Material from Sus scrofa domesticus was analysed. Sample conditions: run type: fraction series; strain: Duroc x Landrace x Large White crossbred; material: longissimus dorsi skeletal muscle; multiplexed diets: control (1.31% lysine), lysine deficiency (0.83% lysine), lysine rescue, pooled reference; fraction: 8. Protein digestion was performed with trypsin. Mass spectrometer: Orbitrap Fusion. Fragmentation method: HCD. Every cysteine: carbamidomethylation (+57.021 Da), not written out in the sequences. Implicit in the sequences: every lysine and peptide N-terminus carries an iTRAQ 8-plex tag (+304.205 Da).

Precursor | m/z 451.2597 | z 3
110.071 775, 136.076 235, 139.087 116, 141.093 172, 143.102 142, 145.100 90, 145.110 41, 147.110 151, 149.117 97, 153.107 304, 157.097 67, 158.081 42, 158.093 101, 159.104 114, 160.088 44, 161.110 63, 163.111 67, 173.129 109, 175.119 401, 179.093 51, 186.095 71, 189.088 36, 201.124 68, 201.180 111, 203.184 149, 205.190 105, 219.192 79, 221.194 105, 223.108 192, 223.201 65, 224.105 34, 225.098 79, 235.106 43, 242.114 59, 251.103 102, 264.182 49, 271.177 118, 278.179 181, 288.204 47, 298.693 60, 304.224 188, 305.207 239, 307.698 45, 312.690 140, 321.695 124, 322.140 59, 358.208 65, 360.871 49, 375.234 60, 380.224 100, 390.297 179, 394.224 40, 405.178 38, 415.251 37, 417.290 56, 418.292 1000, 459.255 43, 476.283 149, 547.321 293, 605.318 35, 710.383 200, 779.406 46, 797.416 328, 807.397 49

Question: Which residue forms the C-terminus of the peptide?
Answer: It is arginine (R).

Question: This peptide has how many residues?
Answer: It has 9 residues.

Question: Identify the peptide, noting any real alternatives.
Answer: LHSYATSIR
Assignment confidence: 99%

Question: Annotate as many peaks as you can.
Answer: 110.07 -> immonium H; 136.08 -> immonium Y; 158.09 -> y1-NH3; 173.13 -> internal SI-CO; 175.12 -> y1; 189.09 -> internal TS; 201.12 -> internal SI; 223.11 -> internal SY-CO; 225.10 -> internal HS; 235.11 -> internal YA; 251.10 -> internal SY; 271.18 -> y2-NH3; 278.18 -> b2++; 288.20 -> y2; 312.69 -> b3-H2O++; 321.70 -> b3++; 322.14 -> internal SYA; 358.21 -> y3-NH3; 375.23 -> y3; 394.22 -> b4-H2O++; 459.26 -> y4-NH3; 476.28 -> y4; 547.32 -> y5; 710.38 -> y6; 779.41 -> y7-H2O; 797.42 -> y7

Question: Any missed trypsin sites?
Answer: There are none.